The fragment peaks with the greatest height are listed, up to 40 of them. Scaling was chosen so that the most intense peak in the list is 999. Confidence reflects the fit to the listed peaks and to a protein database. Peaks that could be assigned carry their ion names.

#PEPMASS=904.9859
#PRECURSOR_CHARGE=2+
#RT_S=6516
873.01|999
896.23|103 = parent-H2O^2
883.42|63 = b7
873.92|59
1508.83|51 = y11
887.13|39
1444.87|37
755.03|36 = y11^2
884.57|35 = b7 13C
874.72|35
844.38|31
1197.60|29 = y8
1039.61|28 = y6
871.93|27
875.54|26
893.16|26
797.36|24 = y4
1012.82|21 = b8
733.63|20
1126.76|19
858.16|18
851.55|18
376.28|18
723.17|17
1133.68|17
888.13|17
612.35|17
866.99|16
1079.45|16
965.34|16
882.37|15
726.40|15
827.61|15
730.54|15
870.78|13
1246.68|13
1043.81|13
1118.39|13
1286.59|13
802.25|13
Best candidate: (+229.16)-APTLASLENC(+57.02)M(+15.99)K(+229.16)
Posterior probability: 0.99
Modified residues: a TMT 6/10/11-plex tag on the N-terminus, carbamidomethylation on C10, oxidation on M11 and a TMT 6/10/11-plex tag on K12; Calculated mass: 1807.9578 Da; Mass error: -0.3 ppm; Bonds covered: 5 of 11; From protein: Translocation protein SEC63 homolog (Sec63, Q8VHE0); Species: Mus musculus

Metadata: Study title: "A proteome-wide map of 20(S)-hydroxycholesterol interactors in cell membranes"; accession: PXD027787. The material is from Mus musculus. Recorded for this sample: strain: NIH3T3; material: cell lysate; extract: biotinylated 20(S)-hydroxycholesterol probe pulldown; method: TMT6plex labelling, real-time search. The digest was prepared with trypsin. Note that fragmentation was by CID. Fragment masses are of low resolution, good to about 0.5 m/z.